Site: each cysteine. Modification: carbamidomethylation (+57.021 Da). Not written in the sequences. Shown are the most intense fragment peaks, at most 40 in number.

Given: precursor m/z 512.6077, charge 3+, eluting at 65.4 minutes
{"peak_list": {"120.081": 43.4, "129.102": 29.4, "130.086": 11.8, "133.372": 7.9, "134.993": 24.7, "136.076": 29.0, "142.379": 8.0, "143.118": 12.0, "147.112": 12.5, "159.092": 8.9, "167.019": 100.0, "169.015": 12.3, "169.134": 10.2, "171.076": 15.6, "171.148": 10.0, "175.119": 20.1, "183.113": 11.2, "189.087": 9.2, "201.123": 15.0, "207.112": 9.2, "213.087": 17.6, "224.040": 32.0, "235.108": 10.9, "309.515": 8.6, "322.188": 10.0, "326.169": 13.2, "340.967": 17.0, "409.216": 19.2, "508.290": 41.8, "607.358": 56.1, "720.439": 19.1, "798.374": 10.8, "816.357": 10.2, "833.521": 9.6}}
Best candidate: TSSTNPDLIVVSFR
Confidence: 0.99
Chemical formula: C67H110N18O23
Theoretical neutral mass: 1534.7991 Da
Mass error: +1.4 ppm
Share of listed intensity explained: 40%
Backbone bonds with an ion: 8 of 13
Fragment annotation: Imm-F 120.08, b2-H2O 171.08, y1 175.12, b2 189.09, y2 322.19, int(PDL) 326.17, y3 409.22, y4 508.29, y5 607.36, y6 720.44, b8-H2O 798.37, y7 833.52

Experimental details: Protein digestion was performed with trypsin. MS instrument: Q Exactive | fragmentation: HCD.